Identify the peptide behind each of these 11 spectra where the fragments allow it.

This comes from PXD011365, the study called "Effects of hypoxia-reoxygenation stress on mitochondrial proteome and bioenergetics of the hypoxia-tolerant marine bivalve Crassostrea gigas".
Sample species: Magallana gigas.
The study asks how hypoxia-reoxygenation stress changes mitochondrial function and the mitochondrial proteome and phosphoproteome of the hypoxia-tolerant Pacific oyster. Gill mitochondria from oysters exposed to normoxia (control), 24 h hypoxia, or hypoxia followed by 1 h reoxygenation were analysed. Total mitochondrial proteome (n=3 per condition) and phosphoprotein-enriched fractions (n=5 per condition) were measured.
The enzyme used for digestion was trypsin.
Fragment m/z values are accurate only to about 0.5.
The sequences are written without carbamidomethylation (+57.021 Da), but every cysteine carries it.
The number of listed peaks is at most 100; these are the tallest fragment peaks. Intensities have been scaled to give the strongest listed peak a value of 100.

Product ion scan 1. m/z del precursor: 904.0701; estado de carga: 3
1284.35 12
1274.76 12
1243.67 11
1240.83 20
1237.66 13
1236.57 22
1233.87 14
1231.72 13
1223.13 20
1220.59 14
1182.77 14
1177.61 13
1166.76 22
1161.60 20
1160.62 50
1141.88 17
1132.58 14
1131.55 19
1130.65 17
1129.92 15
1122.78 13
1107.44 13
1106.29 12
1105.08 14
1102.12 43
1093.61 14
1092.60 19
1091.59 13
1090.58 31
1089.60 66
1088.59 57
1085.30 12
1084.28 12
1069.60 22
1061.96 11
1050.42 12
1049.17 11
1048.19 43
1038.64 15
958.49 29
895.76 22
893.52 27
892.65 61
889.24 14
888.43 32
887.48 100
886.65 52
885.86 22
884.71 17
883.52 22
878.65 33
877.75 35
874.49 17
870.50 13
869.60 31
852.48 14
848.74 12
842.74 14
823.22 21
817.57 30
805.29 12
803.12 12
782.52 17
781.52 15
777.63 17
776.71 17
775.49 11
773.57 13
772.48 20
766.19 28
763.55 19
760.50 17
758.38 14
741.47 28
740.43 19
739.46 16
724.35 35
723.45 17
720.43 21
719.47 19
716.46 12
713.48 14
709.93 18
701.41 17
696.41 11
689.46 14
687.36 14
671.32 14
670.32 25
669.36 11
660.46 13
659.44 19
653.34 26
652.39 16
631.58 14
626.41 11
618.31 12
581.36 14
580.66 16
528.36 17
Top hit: unassigned
Precursor neutral mass: 2709.188 Da

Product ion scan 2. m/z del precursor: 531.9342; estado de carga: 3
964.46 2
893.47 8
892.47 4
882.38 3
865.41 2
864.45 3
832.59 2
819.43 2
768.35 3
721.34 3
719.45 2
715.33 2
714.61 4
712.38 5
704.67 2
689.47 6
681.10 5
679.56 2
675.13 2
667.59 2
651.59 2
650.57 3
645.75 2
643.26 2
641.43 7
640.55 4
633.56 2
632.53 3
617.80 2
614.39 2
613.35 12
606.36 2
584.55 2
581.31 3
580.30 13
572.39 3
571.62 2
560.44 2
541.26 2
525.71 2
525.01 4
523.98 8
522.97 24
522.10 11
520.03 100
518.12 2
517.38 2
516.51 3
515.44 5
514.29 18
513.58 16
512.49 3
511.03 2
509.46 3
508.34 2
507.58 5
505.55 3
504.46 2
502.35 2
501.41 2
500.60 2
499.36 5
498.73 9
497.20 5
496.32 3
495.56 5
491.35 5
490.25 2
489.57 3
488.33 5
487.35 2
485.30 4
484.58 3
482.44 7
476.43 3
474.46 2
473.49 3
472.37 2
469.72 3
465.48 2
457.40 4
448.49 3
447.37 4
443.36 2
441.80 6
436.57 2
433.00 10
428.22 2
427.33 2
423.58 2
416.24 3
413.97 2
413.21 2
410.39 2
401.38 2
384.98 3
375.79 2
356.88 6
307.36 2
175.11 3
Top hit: unknown
Precursor neutral mass: 1592.781 Da

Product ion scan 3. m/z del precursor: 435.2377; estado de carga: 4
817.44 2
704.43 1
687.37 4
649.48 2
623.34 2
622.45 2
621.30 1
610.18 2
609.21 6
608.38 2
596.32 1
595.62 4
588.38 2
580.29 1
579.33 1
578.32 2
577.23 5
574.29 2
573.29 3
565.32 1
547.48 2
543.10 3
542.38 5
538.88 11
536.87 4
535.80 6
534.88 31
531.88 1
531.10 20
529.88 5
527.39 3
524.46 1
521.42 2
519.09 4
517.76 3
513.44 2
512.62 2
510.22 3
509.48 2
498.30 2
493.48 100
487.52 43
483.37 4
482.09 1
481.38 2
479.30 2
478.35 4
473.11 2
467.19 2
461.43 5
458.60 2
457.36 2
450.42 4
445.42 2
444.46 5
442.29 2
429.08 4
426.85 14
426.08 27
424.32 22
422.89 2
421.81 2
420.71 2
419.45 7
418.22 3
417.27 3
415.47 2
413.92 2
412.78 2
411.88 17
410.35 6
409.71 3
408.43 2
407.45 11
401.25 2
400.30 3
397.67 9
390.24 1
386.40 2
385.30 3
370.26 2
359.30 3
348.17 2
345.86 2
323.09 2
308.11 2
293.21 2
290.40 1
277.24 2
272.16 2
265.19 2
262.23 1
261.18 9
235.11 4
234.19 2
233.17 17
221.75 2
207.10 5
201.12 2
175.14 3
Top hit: unidentified
Precursor neutral mass: 1736.922 Da

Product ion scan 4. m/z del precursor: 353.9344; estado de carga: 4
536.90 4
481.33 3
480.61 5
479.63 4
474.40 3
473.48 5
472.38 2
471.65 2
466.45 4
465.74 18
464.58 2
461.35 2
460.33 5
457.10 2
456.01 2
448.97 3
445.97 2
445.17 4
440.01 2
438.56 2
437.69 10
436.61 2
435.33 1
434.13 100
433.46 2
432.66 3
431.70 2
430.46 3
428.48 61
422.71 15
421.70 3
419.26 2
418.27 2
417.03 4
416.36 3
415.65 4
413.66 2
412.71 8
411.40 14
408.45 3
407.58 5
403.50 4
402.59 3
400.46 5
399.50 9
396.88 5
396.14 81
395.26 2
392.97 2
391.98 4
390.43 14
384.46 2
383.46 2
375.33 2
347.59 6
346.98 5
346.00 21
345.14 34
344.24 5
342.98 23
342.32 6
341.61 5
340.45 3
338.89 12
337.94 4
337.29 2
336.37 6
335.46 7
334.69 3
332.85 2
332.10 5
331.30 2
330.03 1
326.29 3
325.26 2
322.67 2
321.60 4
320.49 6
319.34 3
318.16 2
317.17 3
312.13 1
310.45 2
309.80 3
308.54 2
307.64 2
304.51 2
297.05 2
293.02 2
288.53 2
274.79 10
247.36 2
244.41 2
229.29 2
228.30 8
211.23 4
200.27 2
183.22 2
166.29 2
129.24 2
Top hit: none found
Precursor neutral mass: 1411.708 Da

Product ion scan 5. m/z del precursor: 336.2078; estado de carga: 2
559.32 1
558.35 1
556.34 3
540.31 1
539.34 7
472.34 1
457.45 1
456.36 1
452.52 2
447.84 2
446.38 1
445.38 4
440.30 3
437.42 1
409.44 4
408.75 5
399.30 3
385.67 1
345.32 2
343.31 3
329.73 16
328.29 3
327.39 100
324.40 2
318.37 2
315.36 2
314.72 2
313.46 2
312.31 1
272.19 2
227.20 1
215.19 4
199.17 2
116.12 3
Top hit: unknown
Precursor neutral mass: 670.401 Da

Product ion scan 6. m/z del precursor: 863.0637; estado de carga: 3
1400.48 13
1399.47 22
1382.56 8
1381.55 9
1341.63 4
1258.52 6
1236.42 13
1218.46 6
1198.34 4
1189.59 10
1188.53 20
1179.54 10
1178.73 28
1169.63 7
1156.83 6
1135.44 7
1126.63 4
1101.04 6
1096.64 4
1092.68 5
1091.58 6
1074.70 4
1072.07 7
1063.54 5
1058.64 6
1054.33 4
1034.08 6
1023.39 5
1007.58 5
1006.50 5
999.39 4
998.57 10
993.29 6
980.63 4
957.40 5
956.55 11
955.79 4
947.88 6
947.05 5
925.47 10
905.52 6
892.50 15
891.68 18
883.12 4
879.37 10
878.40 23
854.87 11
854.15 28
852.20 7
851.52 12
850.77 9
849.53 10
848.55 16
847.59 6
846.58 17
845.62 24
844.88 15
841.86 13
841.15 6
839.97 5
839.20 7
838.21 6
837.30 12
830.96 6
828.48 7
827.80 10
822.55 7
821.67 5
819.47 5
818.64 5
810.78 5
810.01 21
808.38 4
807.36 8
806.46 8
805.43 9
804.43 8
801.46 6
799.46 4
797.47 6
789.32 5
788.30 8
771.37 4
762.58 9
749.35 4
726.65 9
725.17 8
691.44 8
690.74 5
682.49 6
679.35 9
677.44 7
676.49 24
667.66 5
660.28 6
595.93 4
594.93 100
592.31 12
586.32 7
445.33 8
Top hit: unidentified
Precursor neutral mass: 2586.169 Da

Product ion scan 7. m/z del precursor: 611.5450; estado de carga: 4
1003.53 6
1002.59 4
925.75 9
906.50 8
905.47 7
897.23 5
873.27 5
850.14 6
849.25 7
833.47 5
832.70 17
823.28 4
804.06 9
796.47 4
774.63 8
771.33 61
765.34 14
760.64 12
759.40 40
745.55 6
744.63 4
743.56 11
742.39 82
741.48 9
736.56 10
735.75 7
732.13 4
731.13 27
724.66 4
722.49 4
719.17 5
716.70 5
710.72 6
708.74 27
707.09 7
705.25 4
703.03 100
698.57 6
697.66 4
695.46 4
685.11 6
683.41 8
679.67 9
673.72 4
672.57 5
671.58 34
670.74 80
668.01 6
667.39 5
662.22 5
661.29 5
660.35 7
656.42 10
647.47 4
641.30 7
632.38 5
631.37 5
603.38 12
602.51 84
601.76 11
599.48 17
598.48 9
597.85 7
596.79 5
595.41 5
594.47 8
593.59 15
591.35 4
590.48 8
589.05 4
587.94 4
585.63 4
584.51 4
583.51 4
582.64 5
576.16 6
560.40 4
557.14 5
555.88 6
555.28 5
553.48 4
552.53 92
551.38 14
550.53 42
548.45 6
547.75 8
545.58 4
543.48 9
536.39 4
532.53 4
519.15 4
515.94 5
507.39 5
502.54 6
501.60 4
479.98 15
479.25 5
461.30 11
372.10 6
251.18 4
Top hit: not identified
Precursor neutral mass: 2442.151 Da

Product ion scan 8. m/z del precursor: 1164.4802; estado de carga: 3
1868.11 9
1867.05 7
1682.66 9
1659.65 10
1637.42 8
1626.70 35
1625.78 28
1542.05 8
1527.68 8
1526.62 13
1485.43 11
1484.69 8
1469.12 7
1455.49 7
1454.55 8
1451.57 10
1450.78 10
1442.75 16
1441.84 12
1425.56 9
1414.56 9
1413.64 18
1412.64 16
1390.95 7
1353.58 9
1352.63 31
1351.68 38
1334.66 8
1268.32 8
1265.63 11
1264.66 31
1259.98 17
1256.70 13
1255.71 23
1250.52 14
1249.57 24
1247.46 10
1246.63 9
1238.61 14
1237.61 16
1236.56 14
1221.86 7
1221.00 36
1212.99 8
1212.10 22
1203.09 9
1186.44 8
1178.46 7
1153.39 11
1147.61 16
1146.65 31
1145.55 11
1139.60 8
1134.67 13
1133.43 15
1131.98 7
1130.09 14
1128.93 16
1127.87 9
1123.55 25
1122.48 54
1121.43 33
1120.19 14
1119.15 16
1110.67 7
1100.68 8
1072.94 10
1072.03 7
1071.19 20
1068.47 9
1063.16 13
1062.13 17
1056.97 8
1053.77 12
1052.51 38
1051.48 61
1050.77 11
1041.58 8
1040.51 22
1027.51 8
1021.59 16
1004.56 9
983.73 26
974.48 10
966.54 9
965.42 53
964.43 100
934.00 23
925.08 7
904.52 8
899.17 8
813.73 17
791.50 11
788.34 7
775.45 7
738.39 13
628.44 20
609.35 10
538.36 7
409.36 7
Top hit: unidentified
Precursor neutral mass: 3490.419 Da

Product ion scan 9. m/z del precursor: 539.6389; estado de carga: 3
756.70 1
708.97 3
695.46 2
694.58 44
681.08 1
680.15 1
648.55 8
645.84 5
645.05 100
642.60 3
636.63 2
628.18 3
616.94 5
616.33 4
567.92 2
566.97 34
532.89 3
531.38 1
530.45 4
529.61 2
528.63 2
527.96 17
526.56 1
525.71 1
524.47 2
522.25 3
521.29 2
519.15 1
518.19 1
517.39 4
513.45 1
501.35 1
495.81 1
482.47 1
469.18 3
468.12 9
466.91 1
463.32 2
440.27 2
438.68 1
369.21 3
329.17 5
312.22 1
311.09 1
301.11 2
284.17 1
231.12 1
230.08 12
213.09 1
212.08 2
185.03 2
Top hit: DNVGVVVFGNDKLIK, probability 0.90
Chemical formula: C73H121N19O22
Precursor neutral mass: 1615.895 Da
Residues the ladder does not order: D1-N2, G4-V5, V7-K15
Assignments:
m/z 517.39: y(9)++
m/z 566.97: y(10)++
m/z 645.05: y(12)++
m/z 694.58: y(13)++
m/z 230.08: b(2)
m/z 329.17: b(3)
m/z 369.21: b(4)-NH3
m/z 468.12: y(8)++ or b(5)-NH3

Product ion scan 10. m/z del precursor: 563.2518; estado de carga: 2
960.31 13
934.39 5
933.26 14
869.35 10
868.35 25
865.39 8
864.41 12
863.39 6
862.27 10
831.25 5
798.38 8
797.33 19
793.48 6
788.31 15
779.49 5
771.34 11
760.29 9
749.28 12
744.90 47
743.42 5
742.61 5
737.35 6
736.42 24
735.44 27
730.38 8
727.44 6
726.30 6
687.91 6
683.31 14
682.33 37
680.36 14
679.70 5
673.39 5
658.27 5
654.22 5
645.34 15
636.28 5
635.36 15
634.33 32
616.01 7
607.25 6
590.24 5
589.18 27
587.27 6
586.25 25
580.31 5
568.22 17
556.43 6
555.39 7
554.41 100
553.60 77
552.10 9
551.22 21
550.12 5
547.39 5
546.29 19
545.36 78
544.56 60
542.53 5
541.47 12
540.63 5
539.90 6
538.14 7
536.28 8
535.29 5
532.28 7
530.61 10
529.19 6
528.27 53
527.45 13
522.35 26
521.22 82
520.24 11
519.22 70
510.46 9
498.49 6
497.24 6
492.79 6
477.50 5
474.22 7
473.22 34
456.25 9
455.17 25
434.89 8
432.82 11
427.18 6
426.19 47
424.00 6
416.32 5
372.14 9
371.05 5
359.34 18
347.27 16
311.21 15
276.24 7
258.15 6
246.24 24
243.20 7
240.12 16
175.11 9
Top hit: EQADYCIAR, probability 0.99
Chemical formula: C46H72N14O17S
Precursor neutral mass: 1124.489 Da
Residues the ladder does not order: E1-Q2
Assignments:
m/z 175.11: y(1)
m/z 246.24: y(2)
m/z 359.34: y(3)
m/z 519.22: y(4)
m/z 682.33: y(5)
m/z 797.33: y(6)
m/z 868.35: y(7)
m/z 258.15: b(2)
m/z 607.25: b(5)
m/z 240.12: b(2)-H2O
m/z 311.21: b(3)-H2O
m/z 426.19: b(4)-H2O
m/z 589.18: b(5)-H2O
m/z 749.28: b(6)-H2O
m/z 862.27: b(7)-H2O
m/z 933.26: b(8)-H2O
m/z 554.41: precursor-H2O++
m/z 520.24: y(4) isotope
m/z 683.31: y(5) isotope
m/z 798.38: y(6) isotope
m/z 869.35: y(7) isotope

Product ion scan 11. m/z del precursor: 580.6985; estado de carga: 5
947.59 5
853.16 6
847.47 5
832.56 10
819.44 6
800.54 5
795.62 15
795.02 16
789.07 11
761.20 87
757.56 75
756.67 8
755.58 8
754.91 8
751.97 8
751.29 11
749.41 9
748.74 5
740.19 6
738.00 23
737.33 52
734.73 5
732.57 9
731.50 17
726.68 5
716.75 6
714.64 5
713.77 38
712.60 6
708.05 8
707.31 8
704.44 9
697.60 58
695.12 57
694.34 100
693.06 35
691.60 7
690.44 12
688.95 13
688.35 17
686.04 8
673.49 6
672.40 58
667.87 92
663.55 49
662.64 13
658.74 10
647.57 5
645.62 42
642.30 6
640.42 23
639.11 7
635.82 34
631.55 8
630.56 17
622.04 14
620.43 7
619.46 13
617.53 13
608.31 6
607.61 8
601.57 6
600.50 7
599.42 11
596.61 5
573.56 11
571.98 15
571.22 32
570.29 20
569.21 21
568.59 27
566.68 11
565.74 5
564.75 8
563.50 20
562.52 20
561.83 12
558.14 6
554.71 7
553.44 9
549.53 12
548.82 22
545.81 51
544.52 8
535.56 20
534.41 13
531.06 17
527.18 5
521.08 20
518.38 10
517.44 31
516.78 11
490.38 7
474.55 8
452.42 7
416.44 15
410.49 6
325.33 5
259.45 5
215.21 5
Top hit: unknown
Precursor neutral mass: 2898.456 Da